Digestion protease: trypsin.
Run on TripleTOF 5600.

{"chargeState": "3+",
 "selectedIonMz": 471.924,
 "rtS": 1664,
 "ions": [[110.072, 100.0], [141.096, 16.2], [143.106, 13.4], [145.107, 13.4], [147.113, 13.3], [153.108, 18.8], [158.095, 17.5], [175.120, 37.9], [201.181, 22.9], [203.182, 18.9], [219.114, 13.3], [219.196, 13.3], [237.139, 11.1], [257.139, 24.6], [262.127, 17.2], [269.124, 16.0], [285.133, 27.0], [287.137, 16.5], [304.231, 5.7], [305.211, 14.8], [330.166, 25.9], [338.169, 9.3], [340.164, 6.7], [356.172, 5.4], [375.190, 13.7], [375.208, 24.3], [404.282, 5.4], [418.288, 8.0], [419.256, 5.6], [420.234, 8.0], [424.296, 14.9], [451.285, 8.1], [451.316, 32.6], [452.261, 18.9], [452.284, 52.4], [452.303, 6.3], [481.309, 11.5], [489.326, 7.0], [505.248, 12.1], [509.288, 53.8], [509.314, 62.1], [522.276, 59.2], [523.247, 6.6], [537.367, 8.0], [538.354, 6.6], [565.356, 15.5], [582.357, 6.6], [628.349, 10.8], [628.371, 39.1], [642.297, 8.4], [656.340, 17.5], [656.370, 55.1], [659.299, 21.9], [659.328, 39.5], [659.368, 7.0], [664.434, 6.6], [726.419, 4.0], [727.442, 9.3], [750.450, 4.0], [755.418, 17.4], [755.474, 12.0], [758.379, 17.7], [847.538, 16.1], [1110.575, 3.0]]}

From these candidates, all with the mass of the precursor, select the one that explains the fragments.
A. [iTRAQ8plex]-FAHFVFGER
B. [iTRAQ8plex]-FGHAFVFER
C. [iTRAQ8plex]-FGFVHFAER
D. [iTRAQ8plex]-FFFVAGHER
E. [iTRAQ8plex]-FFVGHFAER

C ([iTRAQ8plex]-FGFVHFAER). A count of matched b and y ions gives 3 for A, 4 for B, 11 for C, 4 for D and 8 for E.

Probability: 0.99
Marked peaks: 175.120 (y1), 375.190 (y3), 522.276 (y4), 659.328 (y5), 330.166 (y5²⁺), 758.379 (y6), 452.284 (b1), 509.314 (b2), 656.370 (b3), 755.418 (b4), 1110.575 (b7), 158.095 (y1-NH3), 287.137 (y2-NH3), 505.248 (y4-NH3), 642.297 (y5-NH3), 424.296 (a1), 481.309 (a2), 628.371 (a3), 727.442 (a4), 219.114 (FA internal), 237.139 (VH internal), 257.139 (HF-CO internal), 285.133 (HF internal), 356.172 (HFA internal), 110.072 (immonium H), 305.211 (cleaved tag)